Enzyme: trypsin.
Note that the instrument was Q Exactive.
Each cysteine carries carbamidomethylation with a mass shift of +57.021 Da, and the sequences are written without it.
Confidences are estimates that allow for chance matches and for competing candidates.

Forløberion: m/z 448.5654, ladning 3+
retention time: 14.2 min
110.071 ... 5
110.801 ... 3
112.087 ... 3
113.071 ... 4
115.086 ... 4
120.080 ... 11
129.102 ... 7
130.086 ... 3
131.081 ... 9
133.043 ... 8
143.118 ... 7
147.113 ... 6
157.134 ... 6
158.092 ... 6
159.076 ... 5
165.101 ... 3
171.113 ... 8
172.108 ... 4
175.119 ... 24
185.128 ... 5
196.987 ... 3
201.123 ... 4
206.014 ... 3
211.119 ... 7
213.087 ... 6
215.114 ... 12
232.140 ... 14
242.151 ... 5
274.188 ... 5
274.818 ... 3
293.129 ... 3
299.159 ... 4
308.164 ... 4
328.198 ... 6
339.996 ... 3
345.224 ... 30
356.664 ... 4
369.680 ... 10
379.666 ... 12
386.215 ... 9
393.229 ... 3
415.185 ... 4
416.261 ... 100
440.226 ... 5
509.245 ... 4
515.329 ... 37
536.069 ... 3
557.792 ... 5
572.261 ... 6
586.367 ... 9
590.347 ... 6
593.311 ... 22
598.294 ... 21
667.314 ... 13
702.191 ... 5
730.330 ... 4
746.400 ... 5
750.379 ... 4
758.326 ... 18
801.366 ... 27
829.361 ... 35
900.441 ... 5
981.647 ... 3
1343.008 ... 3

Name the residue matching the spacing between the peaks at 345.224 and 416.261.
The gap comes to 71.037. The residue that fits is alanine (A), residue mass 71.037.

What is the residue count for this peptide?
A total of 13 residues.

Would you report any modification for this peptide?
None.

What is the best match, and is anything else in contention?
GTARPDCAVAIGR [confident, 99%]

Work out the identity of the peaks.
{"416.261": "y4", "515.329": "y5", "829.361": "b8", "345.224": "y3", "801.366": "a8", "175.119": "y1", "593.311": "y11 2+", "598.294": "b6", "758.326": "b7", "232.140": "y2", "215.114": "y2-NH3", "379.666": "b7 2+", "586.367": "y6", "386.215": "b4", "131.081": "a2", "171.113": "internal AV", "133.043": "Imm-C(cam)", "143.118": "internal AV-CO", "328.198": "y3-NH3", "157.134": "internal AI-CO", "158.092": "y1-NH3", "213.087": "internal PD", "159.076": "b2", "746.400": "y7", "185.128": "internal AI", "440.226": "internal ARPD", "557.792": "y10 2+", "242.151": "internal AVA", "415.185": "b8 2+", "730.330": "a7", "112.087": "Imm-R-NH3"}

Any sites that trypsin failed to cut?
No, none.

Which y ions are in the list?
y1, y2, y3, y4, y5, y6, y7, y10 and y11.

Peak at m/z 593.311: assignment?
The ion at m/z 593.311 is y11 2+, corresponding to the last 11 residues (ARPDCAVAIGR), charge 2+.